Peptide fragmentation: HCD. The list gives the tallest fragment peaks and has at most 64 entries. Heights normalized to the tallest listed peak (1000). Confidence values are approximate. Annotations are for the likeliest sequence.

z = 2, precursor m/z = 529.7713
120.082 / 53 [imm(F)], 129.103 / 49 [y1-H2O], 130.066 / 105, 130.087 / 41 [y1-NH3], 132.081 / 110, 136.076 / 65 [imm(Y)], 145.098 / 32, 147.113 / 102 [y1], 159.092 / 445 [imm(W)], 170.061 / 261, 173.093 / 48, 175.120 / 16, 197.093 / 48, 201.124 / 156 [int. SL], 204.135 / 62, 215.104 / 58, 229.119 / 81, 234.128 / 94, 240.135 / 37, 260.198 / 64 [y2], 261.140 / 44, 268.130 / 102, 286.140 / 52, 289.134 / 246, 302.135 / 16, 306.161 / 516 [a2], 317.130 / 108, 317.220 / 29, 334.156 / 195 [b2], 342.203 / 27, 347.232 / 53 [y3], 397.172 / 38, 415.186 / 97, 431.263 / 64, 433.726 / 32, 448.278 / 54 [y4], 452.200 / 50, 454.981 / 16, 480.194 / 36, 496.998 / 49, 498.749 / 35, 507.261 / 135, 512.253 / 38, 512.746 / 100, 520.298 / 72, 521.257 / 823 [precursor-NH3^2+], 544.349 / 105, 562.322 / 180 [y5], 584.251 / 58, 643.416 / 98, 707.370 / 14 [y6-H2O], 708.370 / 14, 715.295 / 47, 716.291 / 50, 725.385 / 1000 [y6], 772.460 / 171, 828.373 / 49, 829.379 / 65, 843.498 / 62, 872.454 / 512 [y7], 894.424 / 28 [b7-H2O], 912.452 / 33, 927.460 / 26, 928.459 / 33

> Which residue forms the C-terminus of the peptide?
Lysine (K)

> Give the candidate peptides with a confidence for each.
WFYNTSLK 0.99

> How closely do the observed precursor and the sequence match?
With a calculated m/z of 529.7689, the error comes to +4.5 ppm.

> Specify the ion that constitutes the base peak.
Identity of m/z 725.385: y6 - the last 6 residues (YNTSLK), charge 1+.

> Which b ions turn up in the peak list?
b2.